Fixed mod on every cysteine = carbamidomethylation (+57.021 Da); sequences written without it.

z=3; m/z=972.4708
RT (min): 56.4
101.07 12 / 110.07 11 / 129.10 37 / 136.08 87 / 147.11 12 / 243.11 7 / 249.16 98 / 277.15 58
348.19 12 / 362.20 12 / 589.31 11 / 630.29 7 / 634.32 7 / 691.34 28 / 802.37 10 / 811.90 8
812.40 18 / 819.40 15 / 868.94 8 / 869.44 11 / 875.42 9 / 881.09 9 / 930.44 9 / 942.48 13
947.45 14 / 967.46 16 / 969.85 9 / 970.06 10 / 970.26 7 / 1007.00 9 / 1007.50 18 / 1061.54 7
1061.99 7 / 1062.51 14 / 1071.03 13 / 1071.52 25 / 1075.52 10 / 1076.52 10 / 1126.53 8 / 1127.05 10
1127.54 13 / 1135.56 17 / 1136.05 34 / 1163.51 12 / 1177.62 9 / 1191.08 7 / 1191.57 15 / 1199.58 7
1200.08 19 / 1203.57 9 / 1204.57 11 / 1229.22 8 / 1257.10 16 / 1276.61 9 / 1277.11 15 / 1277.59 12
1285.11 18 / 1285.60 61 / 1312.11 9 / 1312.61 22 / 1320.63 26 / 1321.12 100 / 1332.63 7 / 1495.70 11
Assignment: YLAGNQEQEFLKYQQQQQGGSQSQK [99%]
Mods: none; Monoisotopic mass: 2914.3846 Da; Matched intensity: 53%; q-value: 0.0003; Peptide ends: one end was not made by the enzyme; Order taken from the database: Y1-L2, G4-L11, K12-Q14, G20-Q22
What each peak is: Q immonium = 101.07; y1-H2O = 129.10; Y immonium = 136.08; y1 = 147.11; int(NQ) = 243.11; a2 = 249.16; b2 = 277.15; b3 = 348.19; y3 = 362.20; b6-NH3 = 630.29; y6 = 634.32; y7 = 691.34; y8-NH3 = 802.37; y14++ = 811.90; y8 = 819.40; y9 = 947.45; y10 = 1075.52; y10 M+1 = 1076.52; y19-NH3++ = 1126.53; b10-NH3 = 1163.51; y11 = 1203.57; b21-H2O++ = 1204.57; b23-H2O++ = 1312.11; b23-NH3++ = 1312.61; b23++ = 1321.12

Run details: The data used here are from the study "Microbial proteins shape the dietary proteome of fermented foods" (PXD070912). Conditions of this sample: material: tempeh; extract: SDS lysate, S-Trap tryptic peptides. The proteins had been digested by trypsin. Acquisition details: instrument Orbitrap Exploris 480, fragmentation HCD.